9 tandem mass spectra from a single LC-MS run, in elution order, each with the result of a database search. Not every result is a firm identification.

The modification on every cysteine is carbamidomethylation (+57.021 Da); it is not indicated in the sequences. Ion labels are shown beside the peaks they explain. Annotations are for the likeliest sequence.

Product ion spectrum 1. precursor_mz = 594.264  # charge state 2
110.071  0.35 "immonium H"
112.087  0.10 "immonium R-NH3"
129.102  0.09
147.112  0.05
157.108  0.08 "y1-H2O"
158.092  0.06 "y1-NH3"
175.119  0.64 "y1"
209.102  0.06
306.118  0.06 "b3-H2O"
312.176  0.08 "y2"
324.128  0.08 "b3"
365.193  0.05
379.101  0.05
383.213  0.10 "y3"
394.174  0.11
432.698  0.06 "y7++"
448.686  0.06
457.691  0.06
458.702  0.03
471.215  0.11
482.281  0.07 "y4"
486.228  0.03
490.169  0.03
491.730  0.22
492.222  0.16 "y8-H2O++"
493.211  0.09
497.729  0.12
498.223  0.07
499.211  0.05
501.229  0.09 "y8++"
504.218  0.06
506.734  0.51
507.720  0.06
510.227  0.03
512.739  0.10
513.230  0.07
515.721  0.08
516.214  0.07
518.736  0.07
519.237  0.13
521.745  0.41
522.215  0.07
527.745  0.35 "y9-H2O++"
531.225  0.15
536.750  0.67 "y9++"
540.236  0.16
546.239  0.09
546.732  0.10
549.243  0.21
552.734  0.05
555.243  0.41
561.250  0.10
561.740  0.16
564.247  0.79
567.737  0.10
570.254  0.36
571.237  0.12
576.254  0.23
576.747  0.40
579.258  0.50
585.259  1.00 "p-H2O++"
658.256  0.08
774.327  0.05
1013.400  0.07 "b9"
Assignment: DAHKSEVAHR with a calcium ion in place of two protons (+37.947 Da) (unlocalised)
Probability: 90%
Measured neutral mass: 1186.513 Da

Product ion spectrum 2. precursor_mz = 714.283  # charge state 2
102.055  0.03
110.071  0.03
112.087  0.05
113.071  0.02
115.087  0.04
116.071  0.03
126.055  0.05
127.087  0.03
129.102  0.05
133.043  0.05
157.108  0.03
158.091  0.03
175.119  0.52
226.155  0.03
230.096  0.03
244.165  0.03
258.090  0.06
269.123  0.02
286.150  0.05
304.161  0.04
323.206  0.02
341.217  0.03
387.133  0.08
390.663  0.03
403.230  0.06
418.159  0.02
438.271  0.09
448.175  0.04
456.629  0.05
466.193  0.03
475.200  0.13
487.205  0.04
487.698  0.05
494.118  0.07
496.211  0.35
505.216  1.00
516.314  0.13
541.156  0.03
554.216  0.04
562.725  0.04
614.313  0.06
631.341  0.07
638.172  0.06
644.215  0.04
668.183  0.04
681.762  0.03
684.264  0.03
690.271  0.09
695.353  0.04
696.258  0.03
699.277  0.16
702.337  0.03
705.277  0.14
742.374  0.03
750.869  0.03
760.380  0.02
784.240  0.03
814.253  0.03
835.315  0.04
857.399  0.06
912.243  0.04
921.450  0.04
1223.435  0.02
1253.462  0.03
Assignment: no reliable match
Measured neutral mass: 1426.551 Da

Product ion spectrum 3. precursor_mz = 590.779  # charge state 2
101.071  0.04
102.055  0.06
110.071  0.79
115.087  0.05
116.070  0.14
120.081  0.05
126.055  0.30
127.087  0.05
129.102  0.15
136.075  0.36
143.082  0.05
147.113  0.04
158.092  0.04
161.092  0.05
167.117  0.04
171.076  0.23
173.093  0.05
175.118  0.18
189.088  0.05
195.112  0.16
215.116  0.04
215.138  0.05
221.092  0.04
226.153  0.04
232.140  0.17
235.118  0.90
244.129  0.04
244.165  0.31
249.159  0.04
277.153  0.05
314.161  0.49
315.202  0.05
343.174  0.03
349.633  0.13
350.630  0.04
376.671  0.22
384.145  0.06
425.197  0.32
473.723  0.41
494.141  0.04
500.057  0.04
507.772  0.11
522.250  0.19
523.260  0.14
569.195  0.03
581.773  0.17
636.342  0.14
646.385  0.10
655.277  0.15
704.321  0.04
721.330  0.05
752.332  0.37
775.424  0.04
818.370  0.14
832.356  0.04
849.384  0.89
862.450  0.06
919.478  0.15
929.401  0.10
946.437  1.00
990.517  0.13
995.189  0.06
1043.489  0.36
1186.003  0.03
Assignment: no confident match
Measured neutral mass: 1179.543 Da

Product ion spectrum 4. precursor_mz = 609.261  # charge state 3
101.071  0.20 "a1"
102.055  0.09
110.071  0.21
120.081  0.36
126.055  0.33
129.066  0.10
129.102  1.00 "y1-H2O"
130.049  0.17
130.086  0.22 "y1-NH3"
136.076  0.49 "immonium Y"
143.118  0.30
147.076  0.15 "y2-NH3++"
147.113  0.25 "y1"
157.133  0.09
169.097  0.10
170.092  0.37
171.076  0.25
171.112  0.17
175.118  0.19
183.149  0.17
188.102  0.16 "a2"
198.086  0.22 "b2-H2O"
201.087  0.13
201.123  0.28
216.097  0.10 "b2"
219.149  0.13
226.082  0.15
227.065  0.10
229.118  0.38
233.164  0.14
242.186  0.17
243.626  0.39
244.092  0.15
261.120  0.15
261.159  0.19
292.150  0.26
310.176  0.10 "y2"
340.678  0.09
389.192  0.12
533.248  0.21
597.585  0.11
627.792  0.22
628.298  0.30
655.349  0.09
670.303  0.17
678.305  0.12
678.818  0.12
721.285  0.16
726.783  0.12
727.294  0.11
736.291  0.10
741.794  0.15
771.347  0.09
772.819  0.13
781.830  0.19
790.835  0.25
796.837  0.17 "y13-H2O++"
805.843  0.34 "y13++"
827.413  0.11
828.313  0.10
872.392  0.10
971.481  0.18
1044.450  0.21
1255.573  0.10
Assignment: QSPASPERDYSPYYK + a calcium ion in place of two protons (+37.947 Da) (site open)
Probability: 40%
Measured neutral mass: 1824.761 Da

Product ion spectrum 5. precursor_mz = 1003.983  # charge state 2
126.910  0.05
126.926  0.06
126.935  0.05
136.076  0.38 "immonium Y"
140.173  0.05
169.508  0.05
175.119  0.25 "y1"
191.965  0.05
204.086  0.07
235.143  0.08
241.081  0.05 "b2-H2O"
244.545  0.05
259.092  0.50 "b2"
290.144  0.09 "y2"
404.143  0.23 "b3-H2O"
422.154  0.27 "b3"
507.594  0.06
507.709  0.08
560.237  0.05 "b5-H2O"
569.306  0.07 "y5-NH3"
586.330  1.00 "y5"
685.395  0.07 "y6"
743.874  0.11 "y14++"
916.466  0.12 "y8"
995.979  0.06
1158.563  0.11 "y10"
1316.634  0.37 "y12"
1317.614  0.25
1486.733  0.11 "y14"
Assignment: EEYVGLSANQCAVPAKDR
Probability: 99%
Modified residues: only the fixed ones | Theoretical neutral mass: 2005.9527 Da | Measured neutral mass: 2005.951 Da

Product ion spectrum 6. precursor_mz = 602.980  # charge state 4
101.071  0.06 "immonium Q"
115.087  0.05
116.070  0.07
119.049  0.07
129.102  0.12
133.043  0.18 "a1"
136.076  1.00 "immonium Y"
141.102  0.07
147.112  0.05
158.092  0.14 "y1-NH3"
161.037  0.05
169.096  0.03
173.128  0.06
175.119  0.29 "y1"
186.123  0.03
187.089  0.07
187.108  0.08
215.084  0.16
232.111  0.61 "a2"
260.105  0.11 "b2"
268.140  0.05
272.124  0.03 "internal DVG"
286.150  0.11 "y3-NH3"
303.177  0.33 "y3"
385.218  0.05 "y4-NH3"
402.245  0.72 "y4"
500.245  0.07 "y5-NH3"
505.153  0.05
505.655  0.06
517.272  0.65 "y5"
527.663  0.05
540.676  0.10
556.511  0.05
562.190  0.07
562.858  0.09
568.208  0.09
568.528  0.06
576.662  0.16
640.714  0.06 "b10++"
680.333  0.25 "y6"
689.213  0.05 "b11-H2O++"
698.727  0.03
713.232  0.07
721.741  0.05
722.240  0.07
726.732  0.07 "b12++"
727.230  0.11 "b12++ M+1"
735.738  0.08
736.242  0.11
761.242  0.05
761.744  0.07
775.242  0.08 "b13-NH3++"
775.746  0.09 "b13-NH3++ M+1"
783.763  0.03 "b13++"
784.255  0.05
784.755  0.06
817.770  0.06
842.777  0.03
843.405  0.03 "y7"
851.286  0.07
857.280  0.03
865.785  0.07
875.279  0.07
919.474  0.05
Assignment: CVAQCGCYDKDGNYYDVGAR with a calcium ion in place of two protons (+37.947 Da); the site is not settled
Probability: 40%
Measured neutral mass: 2407.891 Da

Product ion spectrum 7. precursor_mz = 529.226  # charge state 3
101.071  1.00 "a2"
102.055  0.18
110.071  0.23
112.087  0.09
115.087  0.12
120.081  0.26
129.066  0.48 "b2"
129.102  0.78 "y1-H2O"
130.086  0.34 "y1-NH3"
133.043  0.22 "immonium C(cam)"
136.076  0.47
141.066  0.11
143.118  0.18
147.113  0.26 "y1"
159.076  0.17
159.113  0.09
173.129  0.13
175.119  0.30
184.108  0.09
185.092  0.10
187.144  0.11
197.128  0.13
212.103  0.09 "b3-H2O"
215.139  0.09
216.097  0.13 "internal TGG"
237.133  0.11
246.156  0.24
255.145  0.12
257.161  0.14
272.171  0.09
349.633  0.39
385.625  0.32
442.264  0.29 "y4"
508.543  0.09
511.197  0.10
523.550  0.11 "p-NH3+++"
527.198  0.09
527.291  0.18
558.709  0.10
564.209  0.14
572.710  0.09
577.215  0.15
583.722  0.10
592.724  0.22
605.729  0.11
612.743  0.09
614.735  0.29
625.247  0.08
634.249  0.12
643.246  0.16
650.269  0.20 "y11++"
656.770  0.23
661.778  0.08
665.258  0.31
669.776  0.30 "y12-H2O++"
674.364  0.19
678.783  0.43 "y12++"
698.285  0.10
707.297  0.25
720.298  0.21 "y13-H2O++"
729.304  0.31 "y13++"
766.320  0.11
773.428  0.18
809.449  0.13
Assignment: GATGGLCDLTCPPTK, carrying a calcium ion in place of two protons (+37.947 Da) at an undetermined site
Probability: 40%
Measured neutral mass: 1584.656 Da

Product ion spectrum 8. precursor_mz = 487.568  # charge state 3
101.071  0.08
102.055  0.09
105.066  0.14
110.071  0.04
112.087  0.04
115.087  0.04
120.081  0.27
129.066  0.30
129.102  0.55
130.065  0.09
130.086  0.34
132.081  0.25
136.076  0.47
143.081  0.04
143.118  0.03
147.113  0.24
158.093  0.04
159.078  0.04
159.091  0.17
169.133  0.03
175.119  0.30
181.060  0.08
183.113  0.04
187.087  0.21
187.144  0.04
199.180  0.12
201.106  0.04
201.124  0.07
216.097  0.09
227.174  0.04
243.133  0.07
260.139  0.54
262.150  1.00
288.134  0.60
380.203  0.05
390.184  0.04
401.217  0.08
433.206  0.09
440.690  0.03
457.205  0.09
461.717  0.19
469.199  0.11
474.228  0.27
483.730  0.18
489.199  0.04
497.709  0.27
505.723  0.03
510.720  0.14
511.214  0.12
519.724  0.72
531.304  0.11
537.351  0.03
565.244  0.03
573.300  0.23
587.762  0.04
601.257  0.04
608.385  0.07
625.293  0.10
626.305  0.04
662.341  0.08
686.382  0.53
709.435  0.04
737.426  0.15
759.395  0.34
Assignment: no confident match
Measured neutral mass: 1459.682 Da

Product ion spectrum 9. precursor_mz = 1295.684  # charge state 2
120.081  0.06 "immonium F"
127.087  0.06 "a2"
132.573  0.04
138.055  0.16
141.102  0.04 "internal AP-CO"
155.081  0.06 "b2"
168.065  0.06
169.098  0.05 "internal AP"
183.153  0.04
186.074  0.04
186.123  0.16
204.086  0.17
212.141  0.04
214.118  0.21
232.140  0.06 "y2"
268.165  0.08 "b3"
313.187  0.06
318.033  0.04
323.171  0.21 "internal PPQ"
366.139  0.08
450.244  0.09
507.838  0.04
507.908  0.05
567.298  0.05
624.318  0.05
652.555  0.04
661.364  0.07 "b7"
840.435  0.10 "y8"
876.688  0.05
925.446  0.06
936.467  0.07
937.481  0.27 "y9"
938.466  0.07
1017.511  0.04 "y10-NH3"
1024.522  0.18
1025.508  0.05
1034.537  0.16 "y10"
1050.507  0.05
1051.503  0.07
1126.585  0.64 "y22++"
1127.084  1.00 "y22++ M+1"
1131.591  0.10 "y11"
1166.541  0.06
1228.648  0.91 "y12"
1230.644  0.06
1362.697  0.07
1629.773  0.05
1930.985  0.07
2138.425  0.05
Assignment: GPLAPPQPFGPGFVPPPPPPPYGPGR
Probability: 90%
Modified residues: none | Theoretical neutral mass: 2589.3532 Da | Measured neutral mass: 2589.353 Da

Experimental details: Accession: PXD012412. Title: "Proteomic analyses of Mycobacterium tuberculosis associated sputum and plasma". The study's record names Mycobacterium tuberculosis and Homo sapiens. Proteins digested by filter-aided sample preparation (FASP) with trypsin; shotgun LC-MS/MS on an Ultimate 3000 nano-LC coupled to a Q Exactive mass spectrometer, data-dependent acquisition. Sample conditions: extract: FASP tryptic digest. enzyme=trypsin. Acquired on Q Exactive with HCD.